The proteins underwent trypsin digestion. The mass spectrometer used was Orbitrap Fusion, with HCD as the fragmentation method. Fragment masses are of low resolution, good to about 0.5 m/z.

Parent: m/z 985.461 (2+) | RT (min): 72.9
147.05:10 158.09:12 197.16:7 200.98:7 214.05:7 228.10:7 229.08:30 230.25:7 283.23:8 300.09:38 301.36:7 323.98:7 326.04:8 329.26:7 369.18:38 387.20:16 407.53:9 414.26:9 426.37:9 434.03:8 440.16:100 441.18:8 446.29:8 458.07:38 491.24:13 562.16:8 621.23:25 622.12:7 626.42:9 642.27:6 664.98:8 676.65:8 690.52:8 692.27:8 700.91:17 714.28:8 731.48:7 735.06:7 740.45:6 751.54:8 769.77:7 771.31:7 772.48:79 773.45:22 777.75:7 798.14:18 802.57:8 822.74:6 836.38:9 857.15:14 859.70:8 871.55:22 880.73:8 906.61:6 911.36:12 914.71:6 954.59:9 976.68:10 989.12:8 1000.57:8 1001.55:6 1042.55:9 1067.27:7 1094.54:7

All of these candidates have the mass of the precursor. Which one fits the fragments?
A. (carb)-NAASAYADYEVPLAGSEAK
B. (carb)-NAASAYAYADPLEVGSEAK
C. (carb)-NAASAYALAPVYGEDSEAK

A - (carb)-NAASAYADYEVPLAGSEAK.

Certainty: 90%
Peak assignments: y1 (147.05); b1 (158.09); b2 (229.08); b3-NH3 (283.23); b3 (300.09); y3-H2O (329.26); b4-H2O (369.18); b4 (387.20); b5-H2O (440.16); b5 (458.07); y5 (491.24); y6 (562.16); b6 (621.23); b6 isotope (622.12); b7 (692.27); y8 (772.48); y8 isotope (773.45); y16++ (836.38); y9 or y17++ (871.55); p-H2O++ (976.68); y10 (1000.57); y10 isotope (1001.55)